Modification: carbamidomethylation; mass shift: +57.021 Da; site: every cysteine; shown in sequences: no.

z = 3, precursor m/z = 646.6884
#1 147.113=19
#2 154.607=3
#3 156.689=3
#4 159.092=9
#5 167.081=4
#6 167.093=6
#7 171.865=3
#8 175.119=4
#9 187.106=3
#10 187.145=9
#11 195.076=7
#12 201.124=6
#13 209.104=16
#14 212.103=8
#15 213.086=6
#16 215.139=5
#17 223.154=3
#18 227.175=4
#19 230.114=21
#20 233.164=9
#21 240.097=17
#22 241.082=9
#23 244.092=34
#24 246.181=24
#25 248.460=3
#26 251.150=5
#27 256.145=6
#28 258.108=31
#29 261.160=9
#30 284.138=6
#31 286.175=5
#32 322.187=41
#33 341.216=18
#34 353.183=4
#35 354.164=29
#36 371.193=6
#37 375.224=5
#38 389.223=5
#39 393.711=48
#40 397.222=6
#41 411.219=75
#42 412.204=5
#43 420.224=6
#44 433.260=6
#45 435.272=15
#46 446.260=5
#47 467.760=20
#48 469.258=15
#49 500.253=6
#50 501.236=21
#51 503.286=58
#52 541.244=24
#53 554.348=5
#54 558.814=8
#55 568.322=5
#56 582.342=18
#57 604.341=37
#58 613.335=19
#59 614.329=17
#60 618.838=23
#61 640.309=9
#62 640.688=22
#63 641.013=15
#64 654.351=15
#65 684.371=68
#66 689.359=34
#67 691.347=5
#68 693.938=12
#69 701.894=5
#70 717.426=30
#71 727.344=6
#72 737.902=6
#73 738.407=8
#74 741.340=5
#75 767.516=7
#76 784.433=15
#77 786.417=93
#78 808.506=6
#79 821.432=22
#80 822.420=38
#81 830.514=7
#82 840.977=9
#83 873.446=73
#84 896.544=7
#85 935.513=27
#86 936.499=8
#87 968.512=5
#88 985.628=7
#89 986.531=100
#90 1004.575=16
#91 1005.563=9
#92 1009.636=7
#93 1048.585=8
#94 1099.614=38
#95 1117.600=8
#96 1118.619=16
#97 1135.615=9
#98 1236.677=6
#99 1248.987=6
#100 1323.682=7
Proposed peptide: QELFLAHILSPWGAEVK (0.99)
Explained intensity: 73%
Backbone bonds with an ion: 13 of 16
Source protein: Poly [ADP-ribose] polymerase 1 (PARP1, P09874)
Species: Homo sapiens
Stretches of unproven order: Q1-E2, F4-A6
Annotation: 147.113 is y1 | 246.181 is y2 | 375.224 is y3 | 446.260 is y4 | 503.286 is y5 | 689.359 is y6 | 786.417 is y7 | 393.711 is y7(2+) | 873.446 is y8 | 986.531 is y9 | 1099.614 is y10 | 1236.677 is y11 | 618.838 is y11(2+) | 784.433 is y14(2+) | 840.977 is y15(2+) | 258.108 is b2 | 371.193 is b3 | 420.224 is b7(2+) | 968.512 is y9-H2O | 701.894 is y13-H2O(2+) | 240.097 is b2-H2O | 241.082 is b2-NH3 | 353.183 is b3-H2O | 354.164 is b3-NH3 | 500.253 is b4-H2O | 501.236 is b4-NH3 | 613.335 is b5-H2O | 684.371 is b6-H2O | 821.432 is b7-H2O | 822.420 is b7-NH3 | 411.219 is b7-H2O(2+) | 467.760 is b8-H2O(2+) | 1048.585 is b9-NH3 | 1135.615 is b10-NH3 | 737.902 is b13-H2O(2+) | 230.114 is a2 | 640.688 is p-H2O(3+) | 641.013 is p-NH3(3+) | 201.124 is int. LS | 209.104 is int. AH | 223.154 is int. HI-CO | 227.175 is int. IL | 233.164 is int. LF-CO | 251.150 is int. HI | 256.145 is int. PW-CO | 261.160 is int. LF | 284.138 is int. PW | 322.187 is int. LAH | 435.272 is int. LAHI | 469.258 is int. FLAH | 541.244 is int. PWGAE | 640.309 is int. PWGAEV | 159.092 is imm(W) | 738.407 is b13-H2O(2+) 13C

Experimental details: Derived from Homo sapiens. Sample details: run type: fraction series; strain: Hep3B; material: cells; health: hepatocellular carcinoma; method: Q Exactive, data-dependent LC-MS/MS; fraction: fraction 18. Precursors were fragmented using HCD.